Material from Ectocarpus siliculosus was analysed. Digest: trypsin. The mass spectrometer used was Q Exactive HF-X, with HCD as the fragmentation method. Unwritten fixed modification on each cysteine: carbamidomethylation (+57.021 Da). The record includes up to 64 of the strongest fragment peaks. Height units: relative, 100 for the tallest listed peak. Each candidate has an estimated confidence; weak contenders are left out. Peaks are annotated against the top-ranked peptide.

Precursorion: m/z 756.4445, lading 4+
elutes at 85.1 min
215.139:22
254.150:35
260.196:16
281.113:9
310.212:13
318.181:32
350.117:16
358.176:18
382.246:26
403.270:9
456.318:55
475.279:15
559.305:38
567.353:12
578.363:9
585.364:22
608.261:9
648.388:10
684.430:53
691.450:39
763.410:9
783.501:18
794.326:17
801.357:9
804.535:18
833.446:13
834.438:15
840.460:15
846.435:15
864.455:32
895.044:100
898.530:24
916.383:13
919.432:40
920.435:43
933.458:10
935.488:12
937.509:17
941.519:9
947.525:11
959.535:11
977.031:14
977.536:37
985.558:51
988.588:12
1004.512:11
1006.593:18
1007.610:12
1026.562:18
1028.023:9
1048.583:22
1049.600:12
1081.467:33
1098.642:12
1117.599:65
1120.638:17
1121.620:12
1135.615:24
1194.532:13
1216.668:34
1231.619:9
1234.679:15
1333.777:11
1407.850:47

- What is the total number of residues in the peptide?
  Residue count: 29.

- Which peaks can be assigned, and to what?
  260.196	y2+
456.318	y4+
585.364	y5+
684.430	y6+
783.501	y7+
898.530	y8+
985.558	y9+
1098.642	y10+
1407.850	y13+
895.044	y17++
648.388	b6+
763.410	b7+
864.455	b8+
977.536	b9+
1048.583	b10+
1135.615	b11+
1234.679	b12+
1120.638	b22++
567.353	y5-H2O+
846.435	b8-H2O+
959.535	b9-H2O+
1117.599	b11-H2O+
559.305	b11-H2O++
1216.668	b12-H2O+
215.139	int TL
254.150	int VPG
310.212	int PVI
382.246	int PGVK
578.363	int PGVKPV

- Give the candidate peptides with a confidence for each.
  IGQVHLDTLASVPGVKPVIISDVVEPVLK (0.99)

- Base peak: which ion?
  Assignment for m/z 895.044: y17++, i.e. the last 17 residues (PGVKPVIISDVVEPVLK), charge 2+.

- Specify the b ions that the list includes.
  b6, b7, b8, b9, b10, b11, b12 and b22.

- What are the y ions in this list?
  y2, y4, y5, y6, y7, y8, y9, y10, y13 and y17.